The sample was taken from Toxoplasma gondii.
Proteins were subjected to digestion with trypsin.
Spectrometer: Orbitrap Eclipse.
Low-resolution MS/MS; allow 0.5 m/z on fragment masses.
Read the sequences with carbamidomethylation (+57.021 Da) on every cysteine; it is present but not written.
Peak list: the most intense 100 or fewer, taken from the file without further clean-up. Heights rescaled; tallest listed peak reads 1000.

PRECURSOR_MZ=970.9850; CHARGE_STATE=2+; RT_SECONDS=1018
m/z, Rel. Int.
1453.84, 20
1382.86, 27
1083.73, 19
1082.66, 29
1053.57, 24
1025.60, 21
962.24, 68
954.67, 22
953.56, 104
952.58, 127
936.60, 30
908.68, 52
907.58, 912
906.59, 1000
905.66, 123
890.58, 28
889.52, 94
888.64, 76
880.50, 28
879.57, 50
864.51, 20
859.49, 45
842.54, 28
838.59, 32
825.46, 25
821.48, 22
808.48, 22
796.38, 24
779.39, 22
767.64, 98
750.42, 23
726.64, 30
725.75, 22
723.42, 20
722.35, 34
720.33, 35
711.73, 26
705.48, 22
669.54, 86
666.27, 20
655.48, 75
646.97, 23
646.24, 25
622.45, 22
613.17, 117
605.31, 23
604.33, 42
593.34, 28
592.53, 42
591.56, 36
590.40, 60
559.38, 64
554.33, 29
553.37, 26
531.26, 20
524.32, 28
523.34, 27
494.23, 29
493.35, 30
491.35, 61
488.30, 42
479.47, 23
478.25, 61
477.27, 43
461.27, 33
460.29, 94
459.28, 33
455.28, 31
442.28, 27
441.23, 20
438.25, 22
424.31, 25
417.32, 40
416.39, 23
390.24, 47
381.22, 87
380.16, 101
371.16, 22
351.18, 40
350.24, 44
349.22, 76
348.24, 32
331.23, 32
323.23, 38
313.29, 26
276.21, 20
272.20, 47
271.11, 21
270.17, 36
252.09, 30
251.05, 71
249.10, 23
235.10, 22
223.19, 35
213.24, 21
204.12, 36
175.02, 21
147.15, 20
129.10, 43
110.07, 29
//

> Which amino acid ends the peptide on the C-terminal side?
K, that is, lysine.

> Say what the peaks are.
y1 147.15, y2 204.12, y3 390.24, y4 491.35, y5 604.33, y8 888.64, y12 1382.86, y13 1453.84, b5 488.30, b6 559.38, b7 722.35, b8 859.49, b10 1053.57, b12++ 613.17, b13++ 669.54, b15-H2O++ 767.64, a4 323.23, a5 460.29, a6 531.26, immonium H 110.07, b7 M+1 723.42

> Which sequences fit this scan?
AAAHHAYHGHGNIITWGK
Match probability: 0.99